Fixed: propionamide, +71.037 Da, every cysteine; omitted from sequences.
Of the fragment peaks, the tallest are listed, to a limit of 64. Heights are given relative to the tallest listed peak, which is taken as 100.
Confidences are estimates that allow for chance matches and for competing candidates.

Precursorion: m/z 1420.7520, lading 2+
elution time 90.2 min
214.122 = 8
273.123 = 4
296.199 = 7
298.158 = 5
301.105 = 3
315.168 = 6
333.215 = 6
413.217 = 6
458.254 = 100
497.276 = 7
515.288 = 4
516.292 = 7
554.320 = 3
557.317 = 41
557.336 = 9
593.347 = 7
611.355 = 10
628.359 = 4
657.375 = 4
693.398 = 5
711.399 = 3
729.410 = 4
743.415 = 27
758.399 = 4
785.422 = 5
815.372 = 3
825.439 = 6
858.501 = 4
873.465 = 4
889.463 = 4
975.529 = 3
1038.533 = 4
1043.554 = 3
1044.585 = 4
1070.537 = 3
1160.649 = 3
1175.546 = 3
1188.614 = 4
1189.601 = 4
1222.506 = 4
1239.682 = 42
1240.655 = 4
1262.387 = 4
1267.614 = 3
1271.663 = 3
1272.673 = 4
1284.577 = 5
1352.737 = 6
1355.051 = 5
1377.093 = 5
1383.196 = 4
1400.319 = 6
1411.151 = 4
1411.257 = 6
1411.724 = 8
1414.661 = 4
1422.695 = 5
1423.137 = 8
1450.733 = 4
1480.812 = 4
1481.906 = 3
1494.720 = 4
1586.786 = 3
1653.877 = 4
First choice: TVVNTITGSTNVGDQLPTGQLSVVPWR with an M+1 precursor [0.50]; alternatively TVVNTITGSTN[Deamidated]VGDQLPTGQLSVVPWR [0.30]
Measured neutral mass: 2839.489 Da (M+1 peak)
Marked peaks (best match):
| m/z | ion |
|---|---|
| 458.254 | y3 |
| 497.276 | b5-H2O |
| 515.288 | b5 |
| 516.292 | b5+i |
| 557.317 | y4 |
| 628.359 | b6 |
| 711.399 | b7-H2O |
| 729.410 | b7 |
| 743.415 | y6 |
| 873.465 | b9 |
| 1070.537 | b11-H2O |
| 1239.682 | y11 |
| 1411.257 | precursor-H2O^2 |
| 1411.724 | precursor-NH3^2 |
| 1480.812 | y13 |

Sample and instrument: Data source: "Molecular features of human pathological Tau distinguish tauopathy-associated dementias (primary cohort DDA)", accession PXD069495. Organism(s): Homo sapiens. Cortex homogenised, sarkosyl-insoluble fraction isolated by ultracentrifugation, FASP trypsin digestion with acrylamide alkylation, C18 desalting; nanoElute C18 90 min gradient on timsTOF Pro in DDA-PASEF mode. The digesting enzyme was trypsin. Instrument of acquisition: timsTOF Pro.